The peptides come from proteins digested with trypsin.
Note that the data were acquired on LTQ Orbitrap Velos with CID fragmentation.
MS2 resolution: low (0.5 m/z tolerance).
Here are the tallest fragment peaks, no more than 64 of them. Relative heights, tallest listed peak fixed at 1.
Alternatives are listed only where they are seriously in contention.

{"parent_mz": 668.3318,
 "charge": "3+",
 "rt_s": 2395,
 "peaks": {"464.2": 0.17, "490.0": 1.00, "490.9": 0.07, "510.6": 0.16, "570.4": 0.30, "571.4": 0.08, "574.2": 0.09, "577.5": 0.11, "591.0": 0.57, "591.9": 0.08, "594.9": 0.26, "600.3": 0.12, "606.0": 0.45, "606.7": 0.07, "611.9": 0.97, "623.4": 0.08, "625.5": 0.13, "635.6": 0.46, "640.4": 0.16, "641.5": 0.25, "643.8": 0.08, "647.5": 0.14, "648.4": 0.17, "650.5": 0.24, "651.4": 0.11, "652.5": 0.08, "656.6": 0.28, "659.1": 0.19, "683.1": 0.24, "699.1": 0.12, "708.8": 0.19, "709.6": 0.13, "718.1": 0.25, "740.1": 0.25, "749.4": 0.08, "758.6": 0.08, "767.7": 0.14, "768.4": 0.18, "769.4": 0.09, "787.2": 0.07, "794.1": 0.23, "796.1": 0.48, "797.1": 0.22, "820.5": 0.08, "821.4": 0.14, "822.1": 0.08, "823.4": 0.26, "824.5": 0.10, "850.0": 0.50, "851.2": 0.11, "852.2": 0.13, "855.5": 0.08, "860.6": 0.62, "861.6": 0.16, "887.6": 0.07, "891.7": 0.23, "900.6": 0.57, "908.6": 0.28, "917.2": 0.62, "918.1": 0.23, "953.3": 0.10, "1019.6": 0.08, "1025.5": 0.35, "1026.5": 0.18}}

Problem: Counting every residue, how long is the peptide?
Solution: It has 18 residues.

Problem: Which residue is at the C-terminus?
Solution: Residue: lysine (K).

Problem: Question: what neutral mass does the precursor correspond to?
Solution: It is 2001.974 Da, since (m/z − 1.00728) × 3 gives that value.

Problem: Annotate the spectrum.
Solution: 640.4 (y5+) | 768.4 (y6+ +K) | 490.0 (y8++ +PI) | 591.0 (y10++ +SD) | 648.4 (y11++ +D) | 699.1 (y12++ +T) | 767.7 (y13++ +H) | 796.1 (y14++ +G) | 860.6 (y15++ +E) | 917.2 (y16++ +I) | 611.9 (y16+++) | 635.6 (y17+++ +A) | 823.4 (b8+) | 1025.5 (b10+ +SD) | 769.4 (y6+ M+1) | 824.5 (b8+ M+1) | 1026.5 (b10+ M+1)

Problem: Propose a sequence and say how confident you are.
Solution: VAIEGHTDSDPIKYSGWK (0.99)

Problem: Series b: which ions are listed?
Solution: b8 and b10.

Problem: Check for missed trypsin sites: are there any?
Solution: n = 1; after K13.

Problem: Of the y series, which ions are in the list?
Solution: y5, y6, y8, y10, y11, y12, y13, y14, y15, y16 and y17.

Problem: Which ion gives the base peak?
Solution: m/z: 490.0 | Ion: y8++ | Description: the last 8 residues (PIKYSGWK), charge 2+